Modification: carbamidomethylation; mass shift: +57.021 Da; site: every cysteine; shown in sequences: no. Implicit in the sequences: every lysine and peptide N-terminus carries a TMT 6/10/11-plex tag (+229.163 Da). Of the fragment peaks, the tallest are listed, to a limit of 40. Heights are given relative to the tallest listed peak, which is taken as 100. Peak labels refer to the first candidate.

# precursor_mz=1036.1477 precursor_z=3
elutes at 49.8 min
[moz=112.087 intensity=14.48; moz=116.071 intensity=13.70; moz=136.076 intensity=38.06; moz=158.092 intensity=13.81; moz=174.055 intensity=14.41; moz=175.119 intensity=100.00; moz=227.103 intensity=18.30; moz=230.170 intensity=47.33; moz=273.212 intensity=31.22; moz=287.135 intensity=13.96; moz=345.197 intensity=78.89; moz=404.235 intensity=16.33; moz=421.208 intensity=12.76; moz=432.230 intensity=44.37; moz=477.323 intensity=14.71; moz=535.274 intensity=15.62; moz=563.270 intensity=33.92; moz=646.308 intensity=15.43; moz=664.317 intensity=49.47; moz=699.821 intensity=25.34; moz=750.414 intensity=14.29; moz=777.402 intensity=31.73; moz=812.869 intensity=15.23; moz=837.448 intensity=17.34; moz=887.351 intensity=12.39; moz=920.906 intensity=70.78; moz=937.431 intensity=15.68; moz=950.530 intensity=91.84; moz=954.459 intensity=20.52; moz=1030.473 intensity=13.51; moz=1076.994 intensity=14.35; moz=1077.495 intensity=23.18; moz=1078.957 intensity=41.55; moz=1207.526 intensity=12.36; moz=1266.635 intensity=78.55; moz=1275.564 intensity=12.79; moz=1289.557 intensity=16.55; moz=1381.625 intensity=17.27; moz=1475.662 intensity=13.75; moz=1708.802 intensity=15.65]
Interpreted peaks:
175.119: y1
750.414: y6
837.448: y7
950.530: y8
1266.635: y12
1708.802: y16
1381.625: y24 2+
345.197: b1
432.230: b2
563.270: b3
664.317: b4
777.402: b5
937.431: b6
699.821: b9 2+
812.869: b11 2+
920.906: b13 2+
1078.957: b17 2+
1207.526: b20 2+
158.092: y1-NH3
287.135: y2-NH3
1076.994: y19-NH3 2+
646.308: b4-H2O
404.235: a2
535.274: a3
1030.473: precursor-NH3 3+
227.103: PE internal
421.208: ISGY internal
112.087: imm R-NH3
136.076: imm Y
230.170: whole tag
1077.495: y19-NH3 2+ 13C
Possible sequences:
#1 DSMTLCW(+31.99)SRPETDGGSDISGYIIER, probability 0.85
#2 other, probability 0.15
Mass error: -0.3 ppm | Matched intensity: 87% | Protein match: Titin (Ttn, A2ASS6) | Observed mass: 3105.421 Da

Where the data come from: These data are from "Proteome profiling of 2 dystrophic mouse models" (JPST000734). Species of origin: Mus musculus. The sample: strain: C57BL/6 background; material: tibialis anterior muscle; health: mixed: healthy and Duchenne muscular dystrophy models; time: 80 weeks of age; multiplexed genotypes: wild type, mdx, mdx52 (3 mice each); fraction: IEF fraction 17. Digested with trypsin. Fragmentation was carried out by HCD, with Q Exactive as the instrument.